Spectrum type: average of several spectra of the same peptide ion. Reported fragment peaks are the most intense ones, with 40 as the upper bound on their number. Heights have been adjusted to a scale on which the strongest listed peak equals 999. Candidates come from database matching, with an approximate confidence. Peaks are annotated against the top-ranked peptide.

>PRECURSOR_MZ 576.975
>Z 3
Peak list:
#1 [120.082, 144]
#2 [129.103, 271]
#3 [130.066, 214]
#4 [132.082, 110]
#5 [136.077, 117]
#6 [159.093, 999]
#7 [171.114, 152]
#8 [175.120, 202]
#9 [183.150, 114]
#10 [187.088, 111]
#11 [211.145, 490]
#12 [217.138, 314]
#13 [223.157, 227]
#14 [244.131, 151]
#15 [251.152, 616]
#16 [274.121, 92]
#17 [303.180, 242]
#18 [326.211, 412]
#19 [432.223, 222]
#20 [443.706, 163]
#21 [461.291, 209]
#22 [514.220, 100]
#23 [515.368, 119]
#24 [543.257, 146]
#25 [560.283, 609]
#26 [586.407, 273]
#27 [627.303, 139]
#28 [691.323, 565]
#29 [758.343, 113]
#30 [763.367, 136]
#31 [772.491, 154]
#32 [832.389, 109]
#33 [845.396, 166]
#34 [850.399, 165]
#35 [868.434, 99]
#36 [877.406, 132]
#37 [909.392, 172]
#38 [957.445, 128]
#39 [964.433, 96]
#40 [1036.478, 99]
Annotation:
515.368	y4
586.407	y5 +A
772.491	y6 +W
514.220	b4
627.303	b5 +L
758.343	b6 +M
443.706	b7²⁺ +Q
957.445	b8 +A
129.103	y1-H2O
159.093	W immonium
Peptide matches:
1) Q(pyro)HQHLMQAWAIVRK	secure
Mods: cyclisation to pyroglutamate on Q1
Chemical formula: C78H121N25O18S
Calculated mass: 1727.9042 Da
Intensity explained: 27%
Backbone bonds with an ion: 7 of 13

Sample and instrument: Material from Escherichia coli was analysed. The experiment used HCD for fragmentation.